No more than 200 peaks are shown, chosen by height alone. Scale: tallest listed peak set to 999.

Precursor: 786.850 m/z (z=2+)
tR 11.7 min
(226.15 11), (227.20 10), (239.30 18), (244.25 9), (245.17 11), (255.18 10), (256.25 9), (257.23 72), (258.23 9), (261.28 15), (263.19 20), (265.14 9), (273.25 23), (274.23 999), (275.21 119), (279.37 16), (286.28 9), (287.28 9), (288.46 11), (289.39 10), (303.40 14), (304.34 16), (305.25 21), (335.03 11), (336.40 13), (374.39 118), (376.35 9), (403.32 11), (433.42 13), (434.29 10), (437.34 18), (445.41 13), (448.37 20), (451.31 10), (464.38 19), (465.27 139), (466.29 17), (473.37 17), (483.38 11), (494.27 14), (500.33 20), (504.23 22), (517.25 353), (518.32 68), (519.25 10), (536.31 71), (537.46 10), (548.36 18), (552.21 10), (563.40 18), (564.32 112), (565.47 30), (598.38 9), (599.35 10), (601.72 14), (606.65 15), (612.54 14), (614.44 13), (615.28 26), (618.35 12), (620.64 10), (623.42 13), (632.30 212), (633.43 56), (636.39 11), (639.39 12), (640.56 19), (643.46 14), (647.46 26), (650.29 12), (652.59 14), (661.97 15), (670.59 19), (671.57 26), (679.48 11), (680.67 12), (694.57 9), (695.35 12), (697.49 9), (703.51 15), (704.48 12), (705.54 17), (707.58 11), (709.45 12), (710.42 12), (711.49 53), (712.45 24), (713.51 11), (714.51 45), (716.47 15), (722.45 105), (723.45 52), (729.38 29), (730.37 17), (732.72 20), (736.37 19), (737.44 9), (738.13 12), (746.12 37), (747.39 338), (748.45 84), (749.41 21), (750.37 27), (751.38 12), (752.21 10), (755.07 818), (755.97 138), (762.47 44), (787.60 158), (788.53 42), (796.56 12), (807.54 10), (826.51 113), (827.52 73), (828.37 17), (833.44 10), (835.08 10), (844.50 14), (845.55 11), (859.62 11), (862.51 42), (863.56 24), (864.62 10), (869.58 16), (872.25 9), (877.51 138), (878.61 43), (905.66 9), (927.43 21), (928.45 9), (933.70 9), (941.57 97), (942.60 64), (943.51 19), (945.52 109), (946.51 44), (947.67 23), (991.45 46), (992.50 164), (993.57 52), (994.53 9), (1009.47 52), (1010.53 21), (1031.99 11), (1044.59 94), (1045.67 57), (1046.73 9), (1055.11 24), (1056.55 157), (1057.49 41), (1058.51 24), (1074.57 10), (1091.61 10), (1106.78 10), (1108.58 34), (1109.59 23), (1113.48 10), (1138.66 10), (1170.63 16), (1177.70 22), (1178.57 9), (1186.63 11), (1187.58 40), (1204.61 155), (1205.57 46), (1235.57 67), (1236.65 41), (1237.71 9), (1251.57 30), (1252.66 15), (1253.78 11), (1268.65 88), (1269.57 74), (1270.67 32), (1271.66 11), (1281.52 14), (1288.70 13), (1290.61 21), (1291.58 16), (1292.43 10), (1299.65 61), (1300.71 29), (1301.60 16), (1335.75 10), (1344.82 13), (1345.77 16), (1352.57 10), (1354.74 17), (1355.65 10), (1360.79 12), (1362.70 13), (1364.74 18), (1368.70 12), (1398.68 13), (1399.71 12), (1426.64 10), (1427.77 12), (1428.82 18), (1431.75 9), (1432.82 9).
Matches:
1. (+304.21)-C(+57.02)VM(+15.99)DDDNEVR (99%)
Molecular formula: C54[13C]7H101N18[15N]O25S2; Source protein: Coatomer subunit gamma-1 (Copg1, Q4AEF8); Residues: 516-525
Ion assignments: y2 274.23, y4 517.25, y5 632.30, y6 747.39, y6++ 374.39, y7 862.51, y8 1009.47, y9 1108.58, b1 465.27, b2 564.32, b3 711.49, b4 826.51, b5 941.57, b6 1056.55, b8 1299.65, y2-NH3 257.23, y4-NH3 500.33, y5-NH3 615.28, y6-H2O 729.38, y8-H2O 991.45, y8-NH3 992.50, a2 536.31, b1 isotope 466.29, y4 isotope 518.32, b2 isotope 565.47, y5 isotope 633.43, b3 isotope 712.45, y6-H2O isotope 730.37, y6 isotope 748.45, b4 isotope 827.52, y7 isotope 863.56, b5 isotope 942.60, y8-NH3 isotope 993.57, y8 isotope 1010.53, b6 isotope 1057.49, y9 isotope 1109.59, b8 isotope 1300.71

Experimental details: Species sampled: Rattus rattus. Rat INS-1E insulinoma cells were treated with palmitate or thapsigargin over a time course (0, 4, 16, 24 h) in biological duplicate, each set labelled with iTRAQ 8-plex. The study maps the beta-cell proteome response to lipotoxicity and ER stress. Proteins were cut into peptides with trypsin. Which instrument and fragmentation? LTQ Orbitrap Velos and CID. Expect fragment mass errors of up to 0.5 m/z.